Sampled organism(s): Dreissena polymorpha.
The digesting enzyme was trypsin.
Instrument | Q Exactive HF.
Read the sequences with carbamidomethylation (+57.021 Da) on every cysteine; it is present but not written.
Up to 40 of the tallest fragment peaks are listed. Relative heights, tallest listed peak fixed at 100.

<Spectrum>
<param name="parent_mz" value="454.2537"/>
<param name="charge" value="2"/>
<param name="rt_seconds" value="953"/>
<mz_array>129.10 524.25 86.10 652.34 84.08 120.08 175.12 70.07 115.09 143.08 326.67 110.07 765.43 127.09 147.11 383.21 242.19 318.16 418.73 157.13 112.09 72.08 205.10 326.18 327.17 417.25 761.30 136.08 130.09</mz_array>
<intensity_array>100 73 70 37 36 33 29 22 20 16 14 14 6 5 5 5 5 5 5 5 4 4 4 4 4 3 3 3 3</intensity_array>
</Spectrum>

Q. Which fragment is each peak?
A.
175.12 y(1) +R
524.25 y(4) +GYE
652.34 y(5) +K
326.67 y(5)(2+)
765.43 y(6) +L
383.21 y(6)(2+)
418.73 y(7)(2+) +A
143.08 b(2) +AA
318.16 y(5)-17(2+)
115.09 a(2)
242.19 internal-LK
84.08 immonium K-17
86.10 immonium L/I
112.09 immonium R-17
136.08 immonium Y

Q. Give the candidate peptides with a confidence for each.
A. {"AALKGYER": "98%"}

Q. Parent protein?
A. alpha-mannosidase (DPMN_035724, A0A9D4M9P2), residues 690 to 697.

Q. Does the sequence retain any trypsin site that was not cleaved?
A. Cleavage was missed after K4, for a total of 1.

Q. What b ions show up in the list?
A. b2.

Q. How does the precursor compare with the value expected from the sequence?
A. +0.6 ppm, based on a calculated m/z of 454.2534.